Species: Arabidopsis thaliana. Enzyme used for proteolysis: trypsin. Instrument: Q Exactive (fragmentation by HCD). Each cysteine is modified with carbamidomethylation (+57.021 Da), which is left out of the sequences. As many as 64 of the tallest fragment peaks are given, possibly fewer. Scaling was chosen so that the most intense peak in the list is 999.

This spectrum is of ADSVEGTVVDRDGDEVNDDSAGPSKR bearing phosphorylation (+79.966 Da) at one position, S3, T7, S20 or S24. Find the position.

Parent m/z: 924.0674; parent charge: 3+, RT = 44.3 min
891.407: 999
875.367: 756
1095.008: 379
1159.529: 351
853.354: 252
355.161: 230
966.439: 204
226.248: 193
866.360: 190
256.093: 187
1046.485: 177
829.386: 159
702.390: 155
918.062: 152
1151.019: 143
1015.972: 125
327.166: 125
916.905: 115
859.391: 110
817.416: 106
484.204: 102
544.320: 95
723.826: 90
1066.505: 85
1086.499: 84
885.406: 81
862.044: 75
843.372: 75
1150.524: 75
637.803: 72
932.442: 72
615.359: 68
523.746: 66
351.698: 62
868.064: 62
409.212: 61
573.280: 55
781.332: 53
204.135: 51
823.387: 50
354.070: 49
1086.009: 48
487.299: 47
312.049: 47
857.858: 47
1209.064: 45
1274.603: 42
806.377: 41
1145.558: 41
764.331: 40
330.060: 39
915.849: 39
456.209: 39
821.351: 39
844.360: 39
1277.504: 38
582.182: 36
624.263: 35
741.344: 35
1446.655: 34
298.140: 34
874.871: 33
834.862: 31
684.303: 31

The modification sits at S3, so the peptide is ADS[+79.9663]VEGTVVDRDGDEVNDDSAGPSKR. Agreement with y20^2 at 1066.505, y21^2 at 1095.008 and y22^2 at 1159.529 is found for S3 but not for T7. Placement on S3 fits y18^2 at 966.439, y21^2 at 1095.008 and y22^2 at 1159.529; placement on S20 does not. ion(s): y18^2 at 966.439, y21^2 at 1095.008 and y22^2 at 1159.529 | fits: S3 | does not fit: S24.

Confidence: high
Fragment ions: 256.09: b3-98; 351.70: y7^2; 354.07: b3; 355.16: b4-98; 409.21: y8^2; 484.20: b5-98; 487.30: y4; 523.75: y10^2; 544.32: y5; 573.28: y11^2; 582.18: b5; 615.36: y6; 637.80: y12^2; 702.39: y7; 723.83: y14^2; 741.34: b8-98; 764.33: b15-98^2; 806.38: y23^3; 817.42: y8; 859.39: y16^2; 862.04: y24^3; 891.41: precursor-98^3; 916.91: y17^2; 918.06: precursor-18^3; 932.44: y9; 966.44: y18^2; 1015.97: y19^2; 1046.49: y10; 1066.51: y20^2; 1086.01: y21-18^2; 1086.50: y21-17^2; 1095.01: y21^2; 1145.56: y11; 1150.52: y22-18^2; 1151.02: y22-17^2; 1159.53: y22^2; 1209.06: y23^2; 1274.60: y12; 1446.66: y14